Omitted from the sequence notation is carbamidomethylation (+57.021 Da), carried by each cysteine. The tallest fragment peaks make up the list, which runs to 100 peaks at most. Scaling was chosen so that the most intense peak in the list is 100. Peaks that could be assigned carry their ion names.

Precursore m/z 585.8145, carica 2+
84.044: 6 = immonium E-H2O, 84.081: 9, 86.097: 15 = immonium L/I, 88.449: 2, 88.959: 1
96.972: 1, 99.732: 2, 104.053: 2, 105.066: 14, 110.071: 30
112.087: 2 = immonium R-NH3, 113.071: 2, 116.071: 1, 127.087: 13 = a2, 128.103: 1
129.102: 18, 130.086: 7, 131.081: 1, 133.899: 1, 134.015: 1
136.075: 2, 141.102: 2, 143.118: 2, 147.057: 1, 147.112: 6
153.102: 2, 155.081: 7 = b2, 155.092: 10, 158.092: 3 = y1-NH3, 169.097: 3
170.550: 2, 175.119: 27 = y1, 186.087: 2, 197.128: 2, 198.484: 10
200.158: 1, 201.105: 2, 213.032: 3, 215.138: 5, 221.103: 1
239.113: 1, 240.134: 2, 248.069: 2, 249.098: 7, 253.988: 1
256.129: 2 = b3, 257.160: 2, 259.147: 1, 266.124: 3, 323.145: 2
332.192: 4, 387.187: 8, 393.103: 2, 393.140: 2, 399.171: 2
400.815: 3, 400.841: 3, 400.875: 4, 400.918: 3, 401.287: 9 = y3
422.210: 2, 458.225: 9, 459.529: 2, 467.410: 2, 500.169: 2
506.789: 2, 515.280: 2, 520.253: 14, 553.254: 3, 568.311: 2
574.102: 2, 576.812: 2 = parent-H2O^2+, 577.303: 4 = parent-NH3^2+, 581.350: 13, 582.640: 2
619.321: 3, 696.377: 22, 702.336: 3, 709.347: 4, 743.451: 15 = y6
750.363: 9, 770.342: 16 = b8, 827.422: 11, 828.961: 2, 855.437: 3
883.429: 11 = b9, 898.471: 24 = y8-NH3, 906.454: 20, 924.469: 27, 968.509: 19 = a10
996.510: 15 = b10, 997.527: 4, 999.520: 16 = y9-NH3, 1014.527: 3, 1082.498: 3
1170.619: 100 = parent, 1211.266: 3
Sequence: GPTGDRGELLR, highly likely, 95%
Mods: none
Molecular formula: C48H83N17O17
Monoisotopic mass: 1169.6153 Da
Intensity explained: 45%
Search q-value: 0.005
Protein match: Putative collagen alpha-1(V) chain (G4V8A8)
Residues: 1273-1283
Residues the ladder does not order: G1-P2, G4-D5, R6-E8

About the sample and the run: Sample origin: Schistosoma mansoni. Digestion: trypsin. Recorded on Q Exactive HF.